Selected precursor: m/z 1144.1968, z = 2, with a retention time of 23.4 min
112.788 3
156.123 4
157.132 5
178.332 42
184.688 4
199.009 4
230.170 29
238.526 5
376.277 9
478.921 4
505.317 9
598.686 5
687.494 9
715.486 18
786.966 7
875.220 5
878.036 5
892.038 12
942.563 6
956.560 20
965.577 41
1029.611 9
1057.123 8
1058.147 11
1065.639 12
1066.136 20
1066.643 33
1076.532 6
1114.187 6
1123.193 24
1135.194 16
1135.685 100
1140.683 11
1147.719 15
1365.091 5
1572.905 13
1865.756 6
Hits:
- [TMT6plex]-QK[TMT6plex]PQAERK[TMT6plex]EEK[TMT6plex]	95%
Molecular formula: C89[13C]16H179N23[15N]4O28 | Cleavages seen: 5 of 10 | Observed mass: 2286.379 Da | Order not shown by the fragments: P3-E6, R7-E9
Identified fragments:
precursor-NH3++ 1135.69
y10++ 965.58
cleaved tag 230.17
b10++ 956.56
b2 715.49
precursor-H2O++ 1135.19
y5 1147.72
y9 1572.91
b9++ 892.04
b6 1140.68
a2 687.49
y1 376.28
y2 505.32
y9++ 786.97

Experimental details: The analysed material came from Homo sapiens. Conditions of this sample: material: cultured cells. enzyme=trypsin. Run on Orbitrap Fusion Lumos, fragmented with HCD.